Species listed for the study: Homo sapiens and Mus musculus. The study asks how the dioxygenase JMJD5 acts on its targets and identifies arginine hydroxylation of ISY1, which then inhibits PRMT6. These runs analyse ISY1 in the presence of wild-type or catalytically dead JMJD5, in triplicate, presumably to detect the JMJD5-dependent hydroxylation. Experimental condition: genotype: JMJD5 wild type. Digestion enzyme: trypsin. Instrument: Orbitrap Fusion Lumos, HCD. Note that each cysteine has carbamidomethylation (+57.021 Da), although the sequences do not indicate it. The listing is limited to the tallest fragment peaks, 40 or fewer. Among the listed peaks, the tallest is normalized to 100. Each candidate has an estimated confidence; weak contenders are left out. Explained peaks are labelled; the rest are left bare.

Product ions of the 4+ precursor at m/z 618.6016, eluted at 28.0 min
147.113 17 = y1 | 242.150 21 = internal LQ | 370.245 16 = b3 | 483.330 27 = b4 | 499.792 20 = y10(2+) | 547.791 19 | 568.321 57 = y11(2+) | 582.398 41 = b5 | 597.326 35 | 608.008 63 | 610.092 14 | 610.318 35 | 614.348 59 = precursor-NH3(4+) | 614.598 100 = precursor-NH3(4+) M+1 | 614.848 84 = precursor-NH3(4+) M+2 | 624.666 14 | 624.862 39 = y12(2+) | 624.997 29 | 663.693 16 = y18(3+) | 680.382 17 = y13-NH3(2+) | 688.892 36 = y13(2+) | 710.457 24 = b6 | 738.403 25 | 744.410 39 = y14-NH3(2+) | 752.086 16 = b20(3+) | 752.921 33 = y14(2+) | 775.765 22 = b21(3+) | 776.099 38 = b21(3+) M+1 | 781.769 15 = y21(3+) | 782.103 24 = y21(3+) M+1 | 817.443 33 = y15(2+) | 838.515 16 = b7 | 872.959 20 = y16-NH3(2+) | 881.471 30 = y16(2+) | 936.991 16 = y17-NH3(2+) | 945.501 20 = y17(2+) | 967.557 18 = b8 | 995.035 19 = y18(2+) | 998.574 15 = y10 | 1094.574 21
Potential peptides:
* KLQIVQQEQQLHASNRPALAAK, high, 99%
Modifications: none | Molecular formula: C107H183N35O32 | Monoisotopic mass: 2470.3768 Da | Error: +0.2 ppm | Intensity explained: 79% | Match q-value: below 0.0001 | Species: Homo sapiens